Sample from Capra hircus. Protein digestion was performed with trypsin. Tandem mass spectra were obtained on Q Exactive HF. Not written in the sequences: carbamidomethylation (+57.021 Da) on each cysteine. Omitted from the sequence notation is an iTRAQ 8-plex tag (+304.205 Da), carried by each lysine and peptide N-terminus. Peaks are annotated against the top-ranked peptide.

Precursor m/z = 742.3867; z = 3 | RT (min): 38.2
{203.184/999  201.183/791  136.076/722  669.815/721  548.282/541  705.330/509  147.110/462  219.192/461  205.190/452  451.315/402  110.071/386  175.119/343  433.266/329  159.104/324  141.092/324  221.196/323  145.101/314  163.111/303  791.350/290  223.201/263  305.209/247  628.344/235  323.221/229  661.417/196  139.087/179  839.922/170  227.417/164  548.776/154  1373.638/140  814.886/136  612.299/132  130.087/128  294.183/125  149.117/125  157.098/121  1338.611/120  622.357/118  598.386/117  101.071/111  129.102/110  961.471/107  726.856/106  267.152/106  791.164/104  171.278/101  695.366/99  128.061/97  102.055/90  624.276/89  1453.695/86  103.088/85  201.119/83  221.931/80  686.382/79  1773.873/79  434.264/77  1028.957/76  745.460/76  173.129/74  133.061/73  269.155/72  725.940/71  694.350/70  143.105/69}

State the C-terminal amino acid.
Lysine, symbol K.

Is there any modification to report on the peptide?
No, none to report.

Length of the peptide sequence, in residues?
It has 13 residues.

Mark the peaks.
451.315 y1 +K, 598.386 y2 +F, 745.460 y3 +F, 433.266 b1 +Q, 695.366 b3 +DF, 548.282 b6 2+ +RED, 612.299 b7 2+ +Q, 1338.611 b8 +D, 669.815 b8 2+, 705.330 b9 2+ +A, 101.071 imm. Q, 102.055 imm. E

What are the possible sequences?
QDFREDQDAAFFK (99%)

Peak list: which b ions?
b1, b3, b6, b7, b8 and b9.

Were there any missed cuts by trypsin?
1 skipped, after R4.

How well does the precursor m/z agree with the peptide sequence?
Calculation gives m/z 742.3864, hence an error of +0.4 ppm.

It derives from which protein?
Interferon regulatory factor 9 (IRF9, A0A452ETS1), residues 90 to 102.